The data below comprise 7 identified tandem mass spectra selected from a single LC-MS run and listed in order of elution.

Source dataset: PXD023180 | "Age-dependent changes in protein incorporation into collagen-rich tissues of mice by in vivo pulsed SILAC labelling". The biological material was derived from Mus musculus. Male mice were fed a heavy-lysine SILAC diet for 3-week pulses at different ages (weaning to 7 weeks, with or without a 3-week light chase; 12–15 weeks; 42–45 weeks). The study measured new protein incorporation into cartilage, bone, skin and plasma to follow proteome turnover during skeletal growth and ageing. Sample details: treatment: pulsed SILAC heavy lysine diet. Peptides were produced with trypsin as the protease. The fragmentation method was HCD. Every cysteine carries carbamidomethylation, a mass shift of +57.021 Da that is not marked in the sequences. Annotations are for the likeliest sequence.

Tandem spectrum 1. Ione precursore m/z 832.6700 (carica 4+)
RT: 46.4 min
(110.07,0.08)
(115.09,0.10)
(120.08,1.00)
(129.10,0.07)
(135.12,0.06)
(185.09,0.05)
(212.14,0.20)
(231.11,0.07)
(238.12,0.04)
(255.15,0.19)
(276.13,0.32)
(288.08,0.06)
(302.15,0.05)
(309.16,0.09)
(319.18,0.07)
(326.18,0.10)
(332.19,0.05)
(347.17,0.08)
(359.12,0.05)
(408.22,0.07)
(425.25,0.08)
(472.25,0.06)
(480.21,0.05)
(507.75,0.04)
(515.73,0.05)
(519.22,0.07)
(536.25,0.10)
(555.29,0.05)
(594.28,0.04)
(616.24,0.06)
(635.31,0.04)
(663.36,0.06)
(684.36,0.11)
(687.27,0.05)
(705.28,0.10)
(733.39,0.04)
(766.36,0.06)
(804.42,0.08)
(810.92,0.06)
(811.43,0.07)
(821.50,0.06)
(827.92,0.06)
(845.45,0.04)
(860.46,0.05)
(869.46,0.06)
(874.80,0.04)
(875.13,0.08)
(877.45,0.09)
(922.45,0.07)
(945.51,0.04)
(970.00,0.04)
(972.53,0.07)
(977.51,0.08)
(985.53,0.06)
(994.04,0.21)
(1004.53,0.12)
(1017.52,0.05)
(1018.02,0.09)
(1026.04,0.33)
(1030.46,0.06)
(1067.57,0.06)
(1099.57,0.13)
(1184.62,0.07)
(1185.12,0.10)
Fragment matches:
| m/z | ion |
|---|---|
| 332.19 | y3 |
| 536.25 | y5 |
| 635.31 | y6 |
| 766.36 | y7 |
| 922.45 | y9 |
| 827.92 | y15(2+) |
| 877.45 | y16(2+) |
| 977.51 | y18(2+) |
| 1026.04 | y19(2+) |
| 684.36 | y19(3+) |
| 1099.57 | y20(2+) |
| 733.39 | y20(3+) |
| 1184.62 | y22(2+) |
| 1017.52 | y29(3+) |
| 276.13 | b3 |
| 347.17 | b4 |
| 519.22 | b6 |
| 705.28 | b8 |
| 129.10 | y1-H2O |
| 472.25 | y5-CH4SO |
| 845.45 | y16-CH4SO(2+) |
| 945.51 | y18-CH4SO(2+) |
| 994.04 | y19-CH4SO(2+) |
| 1067.57 | y20-CH4SO(2+) |
| 616.24 | b7-H2O |
| 687.27 | b8-H2O |
| 319.18 | a4 |
| 185.09 | internal PS |
| 288.08 | internal GDD |
| 359.12 | internal AGDD |
| 110.07 | imm(H) |
| 120.08 | imm(F) |
| 1185.12 | y22(2+) M+1 |
Hits:
- AGFAGDDAPRAVFPSIVGRPRHQ[Deamidated]GVMVGM[Oxidation]GQK isolated at M+2 (prob. 90%)
Modified residues: deamidation on Q23 and oxidation on M29
Matched intensity: 63%
Residues whose order the peaks leave open: A1-F3, G5-D6, D7-A8, P9-R10, A11-V12, S15-I16, G18-Q23, G24-V25, G28-M29, G30-K32

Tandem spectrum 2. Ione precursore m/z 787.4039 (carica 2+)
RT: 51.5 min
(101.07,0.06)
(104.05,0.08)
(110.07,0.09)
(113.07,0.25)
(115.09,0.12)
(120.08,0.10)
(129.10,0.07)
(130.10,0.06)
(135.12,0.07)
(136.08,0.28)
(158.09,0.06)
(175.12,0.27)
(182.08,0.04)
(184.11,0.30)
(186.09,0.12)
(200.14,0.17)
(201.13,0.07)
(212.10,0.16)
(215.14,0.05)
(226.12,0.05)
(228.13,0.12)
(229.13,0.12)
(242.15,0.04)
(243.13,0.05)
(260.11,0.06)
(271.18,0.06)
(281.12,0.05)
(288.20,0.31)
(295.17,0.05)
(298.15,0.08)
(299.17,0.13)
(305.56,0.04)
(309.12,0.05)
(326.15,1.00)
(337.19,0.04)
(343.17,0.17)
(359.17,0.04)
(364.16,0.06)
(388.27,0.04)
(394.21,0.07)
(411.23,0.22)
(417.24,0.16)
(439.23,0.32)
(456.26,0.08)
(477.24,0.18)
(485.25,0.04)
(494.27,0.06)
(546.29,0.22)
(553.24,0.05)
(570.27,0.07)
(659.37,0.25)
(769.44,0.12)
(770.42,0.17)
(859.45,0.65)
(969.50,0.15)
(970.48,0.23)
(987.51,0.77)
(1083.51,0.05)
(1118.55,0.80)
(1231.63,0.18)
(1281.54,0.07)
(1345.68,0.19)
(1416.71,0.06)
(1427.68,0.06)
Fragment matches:
| m/z | ion |
|---|---|
| 175.12 | y1 |
| 288.20 | y2 |
| 417.24 | y3 |
| 546.29 | y4 |
| 659.37 | y5 |
| 859.45 | y7 |
| 987.51 | y8 |
| 1118.55 | y9 |
| 1231.63 | y10 |
| 1345.68 | y11 |
| 1416.71 | y12 |
| 229.13 | b2 |
| 343.17 | b3 |
| 456.26 | b4 |
| 158.09 | y1-NH3 |
| 271.18 | y2-NH3 |
| 969.50 | y8-H2O |
| 970.48 | y8-NH3 |
| 485.25 | y8-H2O(2+) |
| 212.10 | b2-NH3 |
| 326.15 | b3-NH3 |
| 439.23 | b4-NH3 |
| 570.27 | b5-NH3 |
| 130.10 | a1 |
| 201.13 | a2 |
| 186.09 | internal AN |
| 200.14 | internal NL-CO |
| 215.14 | internal EI-CO |
| 228.13 | internal NL |
| 243.13 | internal EI |
| 260.11 | internal MQ |
| 299.17 | internal ANL |
| 359.17 | internal NLM |
| 101.07 | imm(Q) |
| 104.05 | imm(M) |
Hits:
- R[Deamidated]ANLMQAEIEELR (prob. 90%)
Modified residues: citrullination on R1
Precursor error: +0.2 ppm
Matched intensity: 72%
Residues whose order the peaks leave open: A7-E8

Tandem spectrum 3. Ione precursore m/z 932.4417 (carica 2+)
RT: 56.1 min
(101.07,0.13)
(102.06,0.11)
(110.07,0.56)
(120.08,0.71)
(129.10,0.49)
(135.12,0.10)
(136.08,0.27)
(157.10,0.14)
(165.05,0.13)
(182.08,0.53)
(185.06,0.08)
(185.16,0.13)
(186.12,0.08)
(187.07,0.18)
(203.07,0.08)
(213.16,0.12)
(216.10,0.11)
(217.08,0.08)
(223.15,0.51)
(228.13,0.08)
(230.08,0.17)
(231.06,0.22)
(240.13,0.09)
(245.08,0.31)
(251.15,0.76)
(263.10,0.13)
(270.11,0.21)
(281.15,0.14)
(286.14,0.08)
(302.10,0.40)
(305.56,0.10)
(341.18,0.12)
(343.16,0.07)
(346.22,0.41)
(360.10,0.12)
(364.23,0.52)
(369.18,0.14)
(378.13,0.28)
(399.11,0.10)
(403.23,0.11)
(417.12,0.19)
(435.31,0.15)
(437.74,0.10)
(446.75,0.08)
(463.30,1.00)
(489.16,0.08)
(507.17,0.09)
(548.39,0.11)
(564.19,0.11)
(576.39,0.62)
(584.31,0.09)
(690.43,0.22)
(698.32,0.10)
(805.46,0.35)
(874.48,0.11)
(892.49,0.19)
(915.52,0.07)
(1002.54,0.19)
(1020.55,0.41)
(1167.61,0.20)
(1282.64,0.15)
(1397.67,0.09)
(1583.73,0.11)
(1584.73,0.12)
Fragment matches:
| m/z | ion |
|---|---|
| 182.08 | y1 |
| 281.15 | y2 |
| 251.15 | b2 |
| 364.23 | b3 |
| 463.30 | b4 |
| 576.39 | b5 |
| 690.43 | b6 |
| 805.46 | b7 |
| 892.49 | b8 |
| 446.75 | b8(2+) |
| 1020.55 | b9 |
| 1167.61 | b10 |
| 584.31 | b10(2+) |
| 1282.64 | b11 |
| 1397.67 | b12 |
| 1583.73 | b14 |
| 346.22 | b3-H2O |
| 874.48 | b8-H2O |
| 437.74 | b8-H2O(2+) |
| 1002.54 | b9-H2O |
| 223.15 | a2 |
| 435.31 | a4 |
| 548.39 | a5 |
| 129.10 | internal GV-CO |
| 157.10 | internal GV |
| 185.06 | internal DS-H2O |
| 185.16 | internal LV-CO |
| 187.07 | internal EG |
| 203.07 | internal DS |
| 213.16 | internal LV |
| 216.10 | internal SQ |
| 217.08 | internal DE-CO |
| 228.13 | internal IN |
| 230.08 | internal ND |
| 231.06 | internal DD |
| 245.08 | internal DE |
| 263.10 | internal FD |
| 286.14 | internal EGV |
| 302.10 | internal DEG |
| 343.16 | internal IND |
| 360.10 | internal DDE |
| 378.13 | internal FDD |
| 417.12 | internal DDEG |
| 507.17 | internal FDDE |
| 101.07 | imm(Q) |
| 102.06 | imm(E) |
| 110.07 | imm(H) |
| 120.08 | imm(F) |
| 136.08 | imm(Y) |
| 1584.73 | b14 M+1 |
Hits:
- HILVINDSQFDDEGVY (prob. 99%)
Modified residues: none
Precursor error: +0.1 ppm
Matched intensity: 89%
Termini: one end was not made by the enzyme
Residues whose order the peaks leave open: H1-I2, E13-G14

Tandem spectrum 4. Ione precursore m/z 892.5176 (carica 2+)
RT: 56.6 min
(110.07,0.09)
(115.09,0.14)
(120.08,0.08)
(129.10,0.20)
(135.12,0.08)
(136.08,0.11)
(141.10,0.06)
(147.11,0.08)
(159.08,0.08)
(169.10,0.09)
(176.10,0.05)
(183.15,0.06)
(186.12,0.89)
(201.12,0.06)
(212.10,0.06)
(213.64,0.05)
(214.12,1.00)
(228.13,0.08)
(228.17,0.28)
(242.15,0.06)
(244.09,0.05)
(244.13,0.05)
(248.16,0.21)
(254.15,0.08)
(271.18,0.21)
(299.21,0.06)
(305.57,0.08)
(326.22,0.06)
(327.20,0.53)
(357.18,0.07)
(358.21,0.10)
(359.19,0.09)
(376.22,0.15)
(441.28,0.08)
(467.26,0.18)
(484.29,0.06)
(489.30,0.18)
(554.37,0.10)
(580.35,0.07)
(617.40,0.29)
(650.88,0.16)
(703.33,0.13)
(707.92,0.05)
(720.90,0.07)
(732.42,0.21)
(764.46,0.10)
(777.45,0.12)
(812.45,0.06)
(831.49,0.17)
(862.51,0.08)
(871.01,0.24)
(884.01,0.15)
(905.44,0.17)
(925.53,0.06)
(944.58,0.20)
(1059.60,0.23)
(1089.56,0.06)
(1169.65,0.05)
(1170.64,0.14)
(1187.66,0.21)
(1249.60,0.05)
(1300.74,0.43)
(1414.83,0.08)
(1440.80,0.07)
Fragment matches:
| m/z | ion |
|---|---|
| 147.11 | y1 |
| 248.16 | y2 |
| 376.22 | y3 |
| 489.30 | y4 |
| 617.40 | y5 |
| 732.42 | y6 |
| 831.49 | y7 |
| 944.58 | y8 |
| 1059.60 | y9 |
| 1187.66 | y10 |
| 1300.74 | y11 |
| 650.88 | y11(2+) |
| 214.12 | b2 |
| 327.20 | b3 |
| 484.29 | b4 |
| 129.10 | y1-H2O |
| 358.21 | y3-H2O |
| 359.19 | y3-NH3 |
| 1169.65 | y10-H2O |
| 1170.64 | y10-NH3 |
| 1440.80 | y12-NH3 |
| 720.90 | y12-NH3(2+) |
| 777.45 | y13-NH3(2+) |
| 467.26 | b4-NH3 |
| 580.35 | b5-NH3 |
| 186.12 | a2 |
| 299.21 | a3 |
| 884.01 | parent-NH3(2+) |
| 242.15 | internal LQ |
| 244.09 | internal QD |
| 244.13 | internal DK |
| 271.18 | internal LR[Deamidated] |
| 357.18 | internal LQD |
Hits:
- NVLR[Deamidated]LQDLVDKLQTK (prob. 90%)
Modified residues: citrullination on R4
Precursor error: +0.2 ppm
Matched intensity: 70%
Residues whose order the peaks leave open: N1-V2

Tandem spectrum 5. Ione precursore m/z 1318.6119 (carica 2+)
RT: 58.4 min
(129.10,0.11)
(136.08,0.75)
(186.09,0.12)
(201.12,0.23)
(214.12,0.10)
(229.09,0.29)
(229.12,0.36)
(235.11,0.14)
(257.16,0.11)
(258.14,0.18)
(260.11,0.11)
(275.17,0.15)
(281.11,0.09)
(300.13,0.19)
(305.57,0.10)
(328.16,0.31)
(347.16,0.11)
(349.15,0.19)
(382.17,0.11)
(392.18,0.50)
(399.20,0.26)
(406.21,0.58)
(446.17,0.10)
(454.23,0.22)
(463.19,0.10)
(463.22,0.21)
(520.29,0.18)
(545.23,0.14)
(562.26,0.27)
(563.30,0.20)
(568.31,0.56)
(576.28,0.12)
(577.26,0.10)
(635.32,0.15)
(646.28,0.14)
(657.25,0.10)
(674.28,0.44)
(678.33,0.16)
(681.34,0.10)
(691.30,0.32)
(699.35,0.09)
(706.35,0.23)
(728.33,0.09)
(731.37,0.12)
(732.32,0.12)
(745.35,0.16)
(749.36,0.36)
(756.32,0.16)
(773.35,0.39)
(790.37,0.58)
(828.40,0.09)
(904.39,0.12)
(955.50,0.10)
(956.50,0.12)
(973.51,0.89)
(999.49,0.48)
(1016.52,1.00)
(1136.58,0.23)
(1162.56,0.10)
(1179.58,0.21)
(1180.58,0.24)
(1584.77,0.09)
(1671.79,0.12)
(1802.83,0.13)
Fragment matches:
| m/z | ion |
|---|---|
| 563.30 | y4 |
| 678.33 | y5 |
| 749.36 | y6 |
| 1016.52 | y9 |
| 1179.58 | y10 |
| 229.12 | b2 |
| 392.18 | b3 |
| 463.22 | b4 |
| 577.26 | b5 |
| 691.30 | b6 |
| 790.37 | b7 |
| 129.10 | y1-H2O |
| 258.14 | y2-H2O |
| 999.49 | y9-NH3 |
| 1162.56 | y10-NH3 |
| 674.28 | b6-NH3 |
| 773.35 | b7-NH3 |
| 904.39 | b8-NH3 |
| 201.12 | a2 |
| 186.09 | internal AN |
| 214.12 | internal NV |
| 229.09 | internal NN |
| 235.11 | internal YA |
| 300.13 | internal ANN |
| 328.16 | internal NNV |
| 349.15 | internal YAN |
| 399.20 | internal ANNV |
| 454.23 | internal PGIAD |
| 463.19 | internal YANN |
| 136.08 | imm(Y) |
| 1180.58 | y10 M+1 |
Hits:
- DLYANNVMSGGTTMYPGIADRMQ[Deamidated]K isolated at M+2 (prob. 90%)
Modified residues: deamidation on Q23
Matched intensity: 60%
Residues whose order the peaks leave open: D1-L2, M8-M14, P16-I18, R21-K24

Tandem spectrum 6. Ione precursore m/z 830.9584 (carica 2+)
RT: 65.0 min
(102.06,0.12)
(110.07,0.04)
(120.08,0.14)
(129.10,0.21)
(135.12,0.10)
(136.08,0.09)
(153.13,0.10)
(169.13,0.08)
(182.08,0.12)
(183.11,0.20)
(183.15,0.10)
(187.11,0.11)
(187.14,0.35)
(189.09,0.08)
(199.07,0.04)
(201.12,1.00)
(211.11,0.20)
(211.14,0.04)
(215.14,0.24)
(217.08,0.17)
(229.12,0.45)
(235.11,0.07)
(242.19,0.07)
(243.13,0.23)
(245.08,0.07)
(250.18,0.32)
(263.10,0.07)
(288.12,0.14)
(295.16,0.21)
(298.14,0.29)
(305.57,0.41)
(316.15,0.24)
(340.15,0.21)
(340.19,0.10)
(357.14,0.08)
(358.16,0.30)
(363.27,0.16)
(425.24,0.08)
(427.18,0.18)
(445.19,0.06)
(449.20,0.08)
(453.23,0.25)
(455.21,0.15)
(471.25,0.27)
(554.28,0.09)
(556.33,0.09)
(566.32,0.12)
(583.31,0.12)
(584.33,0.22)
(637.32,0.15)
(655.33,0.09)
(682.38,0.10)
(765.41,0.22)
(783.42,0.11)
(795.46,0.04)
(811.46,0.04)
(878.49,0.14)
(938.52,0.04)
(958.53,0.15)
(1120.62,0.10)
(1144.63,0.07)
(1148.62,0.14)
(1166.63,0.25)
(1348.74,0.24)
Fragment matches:
| m/z | ion |
|---|---|
| 182.08 | y1 |
| 295.16 | y2 |
| 229.12 | b2 |
| 358.16 | b3 |
| 471.25 | b4 |
| 584.33 | b5 |
| 1166.63 | b10 |
| 211.11 | b2-H2O |
| 340.15 | b3-H2O |
| 453.23 | b4-H2O |
| 566.32 | b5-H2O |
| 1148.62 | b10-H2O |
| 1348.74 | b12-H2O |
| 102.06 | a1 |
| 201.12 | a2 |
| 556.33 | a5 |
| 298.14 | internal DVT-H2O |
| 316.15 | internal DVT |
| 340.19 | internal PIE |
| 445.19 | internal EDVT |
| 455.21 | internal PIED |
| 554.28 | internal PIEDV |
| 655.33 | internal PIEDVT |
| 136.08 | imm(Y) |
Hits:
- EVELLKPIEDVTIY (prob. 99%)
Modified residues: none
Precursor error: +3.1 ppm
Matched intensity: 50%
Termini: one end was not made by the enzyme
Residues whose order the peaks leave open: E1-V2, K6-D10, V11-T12

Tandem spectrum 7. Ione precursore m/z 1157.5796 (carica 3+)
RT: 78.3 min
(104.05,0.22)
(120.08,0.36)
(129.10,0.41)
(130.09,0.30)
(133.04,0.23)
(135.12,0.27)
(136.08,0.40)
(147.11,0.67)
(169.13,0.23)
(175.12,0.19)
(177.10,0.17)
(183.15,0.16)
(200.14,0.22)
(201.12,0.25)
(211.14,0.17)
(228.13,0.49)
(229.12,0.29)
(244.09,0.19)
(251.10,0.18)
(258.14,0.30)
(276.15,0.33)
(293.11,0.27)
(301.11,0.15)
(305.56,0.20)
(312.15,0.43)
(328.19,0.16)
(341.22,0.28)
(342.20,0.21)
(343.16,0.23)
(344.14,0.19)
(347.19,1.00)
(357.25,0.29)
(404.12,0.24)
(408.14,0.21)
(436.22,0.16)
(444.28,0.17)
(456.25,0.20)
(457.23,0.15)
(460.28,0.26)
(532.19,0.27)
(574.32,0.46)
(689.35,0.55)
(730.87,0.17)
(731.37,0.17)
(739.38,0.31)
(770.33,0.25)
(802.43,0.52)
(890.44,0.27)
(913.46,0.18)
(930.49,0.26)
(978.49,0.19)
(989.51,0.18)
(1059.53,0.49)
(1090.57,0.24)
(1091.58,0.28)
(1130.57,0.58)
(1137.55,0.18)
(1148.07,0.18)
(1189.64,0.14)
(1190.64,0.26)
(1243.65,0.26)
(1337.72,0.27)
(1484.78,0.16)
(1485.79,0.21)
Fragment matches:
| m/z | ion |
|---|---|
| 147.11 | y1 |
| 276.15 | y2 |
| 347.19 | y3 |
| 460.28 | y4 |
| 574.32 | y5 |
| 689.35 | y6 |
| 802.43 | y7 |
| 930.49 | y8 |
| 1059.53 | y9 |
| 1130.57 | y10 |
| 1243.65 | y11 |
| 770.33 | b6 |
| 739.38 | b12(2+) |
| 129.10 | y1-H2O |
| 130.09 | y1-NH3 |
| 258.14 | y2-H2O |
| 913.46 | y8-NH3 |
| 730.87 | b12-NH3(2+) |
| 177.10 | a2 |
| 183.15 | internal PL-CO |
| 200.14 | internal NI-CO |
| 201.12 | internal LN[Deamidated]-CO |
| 211.14 | internal PL |
| 228.13 | internal NI |
| 229.12 | internal LN[Deamidated] |
| 293.11 | internal YE |
| 342.20 | internal LN[Deamidated]L |
| 343.16 | internal LDN |
| 344.14 | internal DLD |
| 408.14 | internal DYE |
| 456.25 | internal LDNI |
| 457.23 | internal N[Deamidated]LLD |
| 104.05 | imm(M) |
| 120.08 | imm(F) |
| 136.08 | imm(Y) |
| 731.37 | b12-NH3(2+) M+1 |
Hits:
- GFMYDRPLRLN[Deamidated]LLDLDYELAEQLDNIAEK isolated at M+2 (prob. 90%)
Modified residues: deamidation on N11
Matched intensity: 65%
Residues whose order the peaks leave open: G1-R6, P7-L12, L13-E18